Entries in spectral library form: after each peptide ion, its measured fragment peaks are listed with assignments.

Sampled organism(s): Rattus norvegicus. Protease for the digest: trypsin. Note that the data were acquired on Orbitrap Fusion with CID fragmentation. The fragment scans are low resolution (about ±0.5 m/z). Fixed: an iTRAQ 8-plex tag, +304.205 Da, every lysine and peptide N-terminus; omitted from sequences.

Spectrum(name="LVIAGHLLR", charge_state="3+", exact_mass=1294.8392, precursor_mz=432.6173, msms=[(145.1, 3), (158.1, 3), (160.1, 3), (163.2, 6), (165.2, 4), (166.1, 4), (174.2, 11), (175.2, 3), (201.3, 3), (205.1, 3), (212.3, 5), (214.2, 3), (215.3, 10), (216.3, 9), (219.2, 5), (235.3, 6), (250.2, 100), (251.2, 20), (259.2, 5), (269.7, 11, "y4^2+"), (270.2, 3), (288.3, 6, "y2"), (296.2, 9), (297.2, 4), (298.2, 7), (299.2, 2), (305.3, 3), (315.8, 8), (316.3, 3), (323.3, 13), (324.3, 3), (327.2, 3), (333.7, 17, "y6^2+"), (334.2, 7), (343.3, 3), (344.2, 4), (345.2, 15), (346.2, 4), (350.8, 5), (351.3, 10, "b4^2+"), (351.8, 3), (373.2, 3), (379.8, 11, "b5^2+"), (380.3, 7), (380.8, 4), (381.3, 4), (381.8, 3), (386.2, 4), (387.2, 3), (389.3, 3), (390.3, 20, "a1 or y7^2+"), (390.7, 7), (397.2, 4), (398.0, 2), (401.4, 11, "y3"), (402.3, 4, "y3 isotope"), (404.3, 3), (408.1, 5), (409.3, 2), (409.9, 4), (414.3, 18), (415.3, 18), (415.9, 2), (417.3, 3), (417.7, 3), (418.3, 26, "b1"), (419.3, 5, "b1 isotope"), (422.8, 6), (423.3, 10), (423.8, 9), (424.3, 8), (424.8, 3), (426.6, 5), (439.8, 3), (448.4, 5), (448.8, 2), (503.4, 3), (504.9, 6), (505.3, 3), (516.4, 3), (517.4, 58, "b2"), (518.4, 14, "b2 isotope"), (538.4, 12, "y4"), (539.4, 4, "y4 isotope"), (542.4, 11), (543.4, 3), (561.4, 4), (595.4, 33, "y5"), (596.4, 11, "y5 isotope"), (614.3, 2), (630.5, 22, "b3"), (631.5, 5, "b3 isotope"), (666.4, 31, "y6"), (667.4, 12, "y6 isotope"), (701.5, 6, "b4"), (702.5, 4), (703.5, 3), (758.5, 4, "b5"), (779.5, 7, "y7"), (780.5, 3, "y7 isotope")])
Posterior probability: 0.99

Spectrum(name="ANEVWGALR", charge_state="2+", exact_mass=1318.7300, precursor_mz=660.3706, msms=[(259.1, 21), (320.2, 15), (323.3, 14), (370.2, 7), (375.4, 9), (376.2, 23, "b1"), (416.3, 8, "y4"), (418.2, 7), (439.3, 38), (451.3, 9), (481.3, 9), (490.4, 9, "b2"), (491.3, 7), (496.3, 14), (498.2, 12), (499.2, 100), (503.3, 11), (504.3, 16), (526.3, 8), (527.4, 7), (539.4, 7), (545.3, 7), (546.3, 7), (546.8, 10), (547.4, 12), (556.3, 32), (557.4, 37), (558.4, 15), (560.3, 9), (561.4, 11), (574.3, 36), (574.9, 19), (581.2, 7), (586.5, 13), (591.9, 7), (592.7, 8), (594.5, 8), (600.3, 13), (600.8, 8), (601.4, 16, "b3-H2O"), (602.4, 16, "y5"), (603.4, 13), (609.4, 9), (610.4, 12), (611.0, 7), (611.9, 10), (619.3, 14, "b3"), (621.3, 7), (622.4, 7), (630.3, 9), (635.5, 7), (639.3, 12), (642.4, 34), (642.8, 7), (643.3, 46), (644.4, 11), (645.9, 12), (648.6, 9), (650.2, 9), (651.3, 40), (651.9, 49, "prec-H2O^2+"), (652.4, 36), (652.9, 18), (653.8, 12), (701.5, 20, "y6"), (702.4, 9, "y6 isotope"), (711.4, 12), (718.3, 15, "b4"), (719.5, 9, "b4 isotope"), (744.2, 7), (750.6, 7), (774.0, 7), (782.9, 9), (783.5, 9), (806.9, 7), (827.5, 9), (830.5, 7, "y7"), (902.5, 9), (904.5, 8, "b5"), (905.5, 7), (915.5, 11), (944.5, 33, "y8"), (945.6, 27), (946.5, 8), (1015.5, 81, "b7-NH3"), (1016.6, 55, "b7-NH3 isotope"), (1017.6, 21), (1032.5, 9, "b7"), (1033.6, 8), (1061.6, 18), (1062.7, 11), (1097.5, 9), (1098.5, 9), (1101.6, 15), (1102.6, 12), (1153.6, 7), (1159.6, 8), (1171.7, 14), (1172.6, 12), (1177.8, 12)])
Posterior probability: 0.98